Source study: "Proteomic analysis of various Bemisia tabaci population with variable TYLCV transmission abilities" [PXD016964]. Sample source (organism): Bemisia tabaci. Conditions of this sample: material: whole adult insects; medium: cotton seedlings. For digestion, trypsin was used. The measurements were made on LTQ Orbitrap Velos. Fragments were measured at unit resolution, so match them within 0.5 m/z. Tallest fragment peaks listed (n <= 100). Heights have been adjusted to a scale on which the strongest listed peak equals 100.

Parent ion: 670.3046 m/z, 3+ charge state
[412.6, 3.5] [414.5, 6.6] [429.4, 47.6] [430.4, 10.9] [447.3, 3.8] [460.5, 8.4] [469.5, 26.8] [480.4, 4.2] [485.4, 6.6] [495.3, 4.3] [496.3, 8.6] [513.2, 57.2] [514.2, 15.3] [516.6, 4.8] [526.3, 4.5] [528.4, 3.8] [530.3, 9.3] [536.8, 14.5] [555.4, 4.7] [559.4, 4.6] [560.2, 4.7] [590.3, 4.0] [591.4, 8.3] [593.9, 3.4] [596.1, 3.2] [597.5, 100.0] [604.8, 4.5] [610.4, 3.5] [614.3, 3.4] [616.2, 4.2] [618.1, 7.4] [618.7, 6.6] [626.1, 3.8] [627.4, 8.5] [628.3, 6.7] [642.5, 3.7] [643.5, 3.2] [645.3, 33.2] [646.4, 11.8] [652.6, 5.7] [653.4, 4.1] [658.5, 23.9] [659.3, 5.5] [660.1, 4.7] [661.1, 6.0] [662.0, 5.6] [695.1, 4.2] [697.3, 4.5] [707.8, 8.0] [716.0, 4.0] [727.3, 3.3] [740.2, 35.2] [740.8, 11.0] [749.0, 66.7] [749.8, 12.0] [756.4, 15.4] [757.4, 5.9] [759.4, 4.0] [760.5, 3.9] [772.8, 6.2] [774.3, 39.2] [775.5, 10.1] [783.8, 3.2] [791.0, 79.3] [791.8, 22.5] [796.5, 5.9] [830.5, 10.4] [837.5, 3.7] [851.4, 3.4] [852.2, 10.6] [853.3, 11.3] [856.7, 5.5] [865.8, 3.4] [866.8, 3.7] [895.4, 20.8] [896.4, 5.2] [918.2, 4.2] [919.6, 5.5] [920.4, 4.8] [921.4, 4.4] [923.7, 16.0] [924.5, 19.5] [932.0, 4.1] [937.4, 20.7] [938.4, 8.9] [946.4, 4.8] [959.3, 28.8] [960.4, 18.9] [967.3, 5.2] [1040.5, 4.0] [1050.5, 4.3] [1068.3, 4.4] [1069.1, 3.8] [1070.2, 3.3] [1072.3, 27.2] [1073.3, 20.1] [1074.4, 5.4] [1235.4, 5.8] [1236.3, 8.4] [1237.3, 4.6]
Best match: VGDQIPC(+45.99)AELYEDTPANK (confidence 99%)
PTMs: methylthio (MMTS) blocking on C7
Calculated mass: 2007.8918 Da
Matched intensity: 53%
From protein: Peroxiredoxin-5 (BEMITA_LOCUS13945, A0A9P0AQ96)
Organism: Bemisia tabaci
Assignments:
791.0: b14^2
749.0: y13^2
513.2: b5
429.4: y4
774.3: y7
740.2: b13^2
645.3: y6
959.3: b9
1072.3: b10
469.5: y8^2
937.4: y8
1073.3: b10 M+1
960.4: b9 M+1
756.4: y7-H2O
514.2: b5 M+1
536.8: b10^2
646.4: y6 M+1
430.4: y4 M+1
830.5: b15-H2O^2 or b8
775.5: y7 M+1
530.3: y5
938.4: y8 M+1
496.3: b5-NH3
757.4: y7-H2O M+1
1050.5: y9
590.3: y10^2
610.4: b6